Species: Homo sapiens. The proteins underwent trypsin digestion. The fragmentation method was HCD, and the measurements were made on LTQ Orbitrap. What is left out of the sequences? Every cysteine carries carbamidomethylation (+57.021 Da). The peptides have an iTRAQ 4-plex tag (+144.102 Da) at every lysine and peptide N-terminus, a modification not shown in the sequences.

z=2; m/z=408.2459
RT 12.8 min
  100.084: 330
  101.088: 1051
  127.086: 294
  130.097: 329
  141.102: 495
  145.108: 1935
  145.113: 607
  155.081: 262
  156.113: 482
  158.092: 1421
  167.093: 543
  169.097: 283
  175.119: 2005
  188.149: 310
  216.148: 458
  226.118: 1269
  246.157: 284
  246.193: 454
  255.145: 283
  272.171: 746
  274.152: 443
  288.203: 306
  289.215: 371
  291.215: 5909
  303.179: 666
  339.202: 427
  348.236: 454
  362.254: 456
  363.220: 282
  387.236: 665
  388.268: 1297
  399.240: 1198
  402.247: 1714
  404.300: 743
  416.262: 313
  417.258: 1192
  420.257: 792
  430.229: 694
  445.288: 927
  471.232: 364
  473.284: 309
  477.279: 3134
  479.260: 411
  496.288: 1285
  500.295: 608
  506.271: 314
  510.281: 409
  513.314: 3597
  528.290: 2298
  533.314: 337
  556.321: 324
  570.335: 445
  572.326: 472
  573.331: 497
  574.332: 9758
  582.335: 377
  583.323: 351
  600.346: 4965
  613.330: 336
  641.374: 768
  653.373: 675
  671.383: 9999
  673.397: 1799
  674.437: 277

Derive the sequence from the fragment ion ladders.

For precursor m/z 408.2459 and charge 2+: neutral mass 814.477 Da.

We read the y series from the C-terminus, starting from water plus a proton (19.018):
y1 175.119: +156.101 = R
y2 246.157: +71.038 = A
y4 416.262: +170.105 = a gap consistent with A + V, or G + L/I
y6 600.346: +184.084 = a gap consistent with P + S
MH+ - last y ion: 215.14 = A with the terminal +144.10

b ladder, starting at 1.007 for a proton, read from the N-terminus:
b1 216.148: +215.141 = A with the terminal +144.10
b2 303.179: +87.031 = S
b4 513.314: +210.135 = a gap consistent with L/I + P
b5 570.335: +57.021 = G
b6 641.374: +71.039 = A
The last b ion falls 156.10 short of MH+ minus water, which corresponds to R

Joining the ladders at b 303.179 and y 416.262: 97.05 = P
Joining the ladders at b 513.314 and y 416.262: 113.08 = L/I

The peptide that matches is ASPLGAR, with a calculated mass of 814.478 Da. The masses do not tell L from I, so that choice is not read from the ladders.

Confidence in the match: confident
Ion assignments: y1+ (175.119), y2+ (246.157), y4+ (416.262), y6+ (600.346), b1+ (216.148), b2+ (303.179), b4+ (513.314), b5+ (570.335), b6+ (641.374), y1-NH3+ (158.092), y5-NH3+ (496.288), y6-H2O+ (582.335), y6-NH3+ (583.323), a1+ (188.149), precursor-H2O++ (399.240), internal PLGA (339.202), whole tag (145.108)